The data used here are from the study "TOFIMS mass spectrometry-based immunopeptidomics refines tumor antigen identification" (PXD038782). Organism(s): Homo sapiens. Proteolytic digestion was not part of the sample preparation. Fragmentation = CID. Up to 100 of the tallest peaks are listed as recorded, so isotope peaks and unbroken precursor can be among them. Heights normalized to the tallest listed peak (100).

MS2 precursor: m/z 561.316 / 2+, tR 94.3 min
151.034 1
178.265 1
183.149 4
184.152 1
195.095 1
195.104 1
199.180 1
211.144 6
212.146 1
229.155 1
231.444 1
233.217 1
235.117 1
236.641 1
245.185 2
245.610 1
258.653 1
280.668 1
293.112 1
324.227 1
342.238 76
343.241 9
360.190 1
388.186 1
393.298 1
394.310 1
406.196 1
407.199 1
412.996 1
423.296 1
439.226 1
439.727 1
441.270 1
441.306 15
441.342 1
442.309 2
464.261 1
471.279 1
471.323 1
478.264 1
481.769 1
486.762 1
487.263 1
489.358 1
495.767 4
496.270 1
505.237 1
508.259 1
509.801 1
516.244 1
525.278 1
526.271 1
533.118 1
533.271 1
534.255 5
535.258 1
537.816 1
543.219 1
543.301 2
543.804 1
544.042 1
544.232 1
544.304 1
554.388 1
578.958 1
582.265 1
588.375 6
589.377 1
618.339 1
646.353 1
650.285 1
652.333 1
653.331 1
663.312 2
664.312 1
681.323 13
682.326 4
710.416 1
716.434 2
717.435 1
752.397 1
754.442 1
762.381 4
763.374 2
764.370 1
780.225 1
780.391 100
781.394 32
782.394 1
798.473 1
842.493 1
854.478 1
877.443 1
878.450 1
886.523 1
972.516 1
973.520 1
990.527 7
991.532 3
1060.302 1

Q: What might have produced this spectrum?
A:
* EYIQFVPLL (confidence 0.99)

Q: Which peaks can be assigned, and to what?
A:
y2 245.19
y3 342.24
y4 441.31
y5 588.38
y6 716.43
b2 293.11
b3 406.20
b4 534.26
b5 681.32
b6 780.39
b7 877.44
b8 990.53
y3-18 324.23
y4-18 423.30
b3-18 388.19
b4-18 516.24
b5-18 663.31
b6-18 762.38
b8-18 972.52
a5 653.33
a6 752.40
int. PL-28 183.15
int. PL 211.14
int. PL-28 M+1 184.15
int. PL M+1 212.15
y3 M+1 343.24
b3 M+1 407.20
y4 M+1 442.31
b4 M+1 535.26
y5 M+1 589.38
b5-18 M+1 664.31
b5 M+1 682.33
y6 M+1 717.44
b6 M+1 781.39
b6 M+2 782.39
b7 M+1 878.45
b8-18 M+1 973.52
b8 M+1 991.53

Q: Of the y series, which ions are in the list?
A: y2, y3, y4, y5 and y6.

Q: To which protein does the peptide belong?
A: Gem-associated protein 4 (GEMIN4, P57678), residues 892 to 900.